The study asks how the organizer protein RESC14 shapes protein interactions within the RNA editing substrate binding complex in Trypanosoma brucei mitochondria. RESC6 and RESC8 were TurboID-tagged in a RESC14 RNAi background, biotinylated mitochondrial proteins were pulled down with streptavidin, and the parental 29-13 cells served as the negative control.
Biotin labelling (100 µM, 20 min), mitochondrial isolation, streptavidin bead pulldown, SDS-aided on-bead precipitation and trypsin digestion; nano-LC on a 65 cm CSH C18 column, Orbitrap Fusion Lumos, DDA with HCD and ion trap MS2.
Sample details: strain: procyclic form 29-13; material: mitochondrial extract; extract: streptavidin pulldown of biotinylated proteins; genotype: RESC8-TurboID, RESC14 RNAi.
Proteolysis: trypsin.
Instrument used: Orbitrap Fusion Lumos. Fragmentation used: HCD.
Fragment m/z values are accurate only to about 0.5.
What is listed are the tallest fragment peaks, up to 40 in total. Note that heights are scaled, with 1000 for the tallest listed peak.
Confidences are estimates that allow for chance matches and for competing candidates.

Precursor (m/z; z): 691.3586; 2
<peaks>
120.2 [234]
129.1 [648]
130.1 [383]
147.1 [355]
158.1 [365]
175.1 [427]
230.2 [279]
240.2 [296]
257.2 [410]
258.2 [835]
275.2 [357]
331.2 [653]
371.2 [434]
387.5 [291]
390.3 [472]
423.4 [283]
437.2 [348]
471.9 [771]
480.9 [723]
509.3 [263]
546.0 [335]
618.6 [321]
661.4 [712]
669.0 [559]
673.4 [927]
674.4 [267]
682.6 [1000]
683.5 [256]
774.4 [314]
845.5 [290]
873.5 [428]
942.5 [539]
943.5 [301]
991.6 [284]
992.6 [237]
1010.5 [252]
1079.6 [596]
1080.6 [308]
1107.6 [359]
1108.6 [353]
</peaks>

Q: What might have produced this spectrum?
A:
1. HHRDDIVSFQK: 99%

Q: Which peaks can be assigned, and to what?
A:
147.1,y1
509.3,y4
1107.6,y9
661.4,b5
331.2,b5^2
774.4,b6
873.5,b7
437.2,b7^2
480.9,b8^2
618.6,b10^2
129.1,y1-H2O
942.5,b8-H2O
845.5,a7
257.2,b2-H2O or y2-H2O
275.2,y2 or b2
682.6,parent-H2O^2
120.2,F immonium
943.5,b8-H2O iso1

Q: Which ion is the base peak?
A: m/z 682.6 is assigned as parent-H2O^2, that is, the whole peptide after loss of water.

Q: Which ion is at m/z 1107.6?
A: Assignment for m/z 1107.6: y9, i.e. the last 9 residues (RDDIVSFQK), charge 1+.